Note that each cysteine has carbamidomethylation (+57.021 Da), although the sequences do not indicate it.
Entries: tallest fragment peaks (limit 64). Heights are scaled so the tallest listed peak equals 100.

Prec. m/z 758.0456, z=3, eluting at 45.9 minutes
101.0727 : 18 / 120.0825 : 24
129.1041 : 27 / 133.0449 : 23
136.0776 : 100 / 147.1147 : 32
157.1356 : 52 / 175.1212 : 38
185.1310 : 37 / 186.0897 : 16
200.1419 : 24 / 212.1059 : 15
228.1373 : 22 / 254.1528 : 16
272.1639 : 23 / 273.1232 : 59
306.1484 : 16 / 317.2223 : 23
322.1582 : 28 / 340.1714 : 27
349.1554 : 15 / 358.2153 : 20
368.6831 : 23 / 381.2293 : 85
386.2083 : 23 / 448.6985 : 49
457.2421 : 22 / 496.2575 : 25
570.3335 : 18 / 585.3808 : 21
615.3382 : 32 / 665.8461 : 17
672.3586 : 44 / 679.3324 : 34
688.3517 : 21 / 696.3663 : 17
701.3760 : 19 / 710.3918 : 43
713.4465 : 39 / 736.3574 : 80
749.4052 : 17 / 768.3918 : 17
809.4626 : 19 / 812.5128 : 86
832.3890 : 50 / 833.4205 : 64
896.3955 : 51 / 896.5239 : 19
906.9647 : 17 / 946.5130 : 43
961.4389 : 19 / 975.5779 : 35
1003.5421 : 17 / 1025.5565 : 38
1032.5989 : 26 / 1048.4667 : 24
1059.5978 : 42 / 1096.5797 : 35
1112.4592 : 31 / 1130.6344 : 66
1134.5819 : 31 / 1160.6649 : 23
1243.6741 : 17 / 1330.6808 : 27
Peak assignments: y1+ (175.1212); y2+ (322.1582); y5+ (679.3324); y5++ (340.1714); y6+ (736.3574); y6++ (368.6831); y7+ (896.3955); y7++ (448.6985); y9+ (1112.4592); b5+ (585.3808); b6+ (713.4465); b7+ (812.5128); b8+ (975.5779); b9+ (1032.5989); b10+ (1160.6649); y6-CH4SO+ (672.3586); y7-CH4SO+ (832.3890); y8-CH4SO+ (961.4389); y9-CH4SO+ (1048.4667); b4-NH3++ (228.1373); b11-H2O++ (615.3382); int. YGQ (349.1554); immonium Q (101.0727); immonium F (120.0825); immonium C(cam) (133.0449); immonium Y (136.0776)
Sequences that fit:
- KPVFLQVYGQSECGPM(ox)IM(ox)R - 99%
PTMs: oxidation on M16 and oxidation on M18
Cleavages seen: 11 of 18
Protein's organism: Carnobacterium maltaromaticum
Likely interfering peptide: SANIALIHYTDGIK, 2+, precursor 758.42. Ions: y1+ (147.1147); b3+ (273.1232); y3+ (317.2223); b4+ (386.2083); b6+ (570.3335); y6+ (696.3663); y7+ (833.4205); y8+ (946.5130); y9+ (1059.5978); y10+ (1130.6344)

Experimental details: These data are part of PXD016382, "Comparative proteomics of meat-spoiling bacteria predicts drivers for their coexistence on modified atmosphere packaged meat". The sample: material: bacterial cells; medium: meat simulation medium; time: exponential growth phase. The peptides result from digestion with trypsin. Fragment spectra were generated by HCD and measured on Q Exactive HF-X.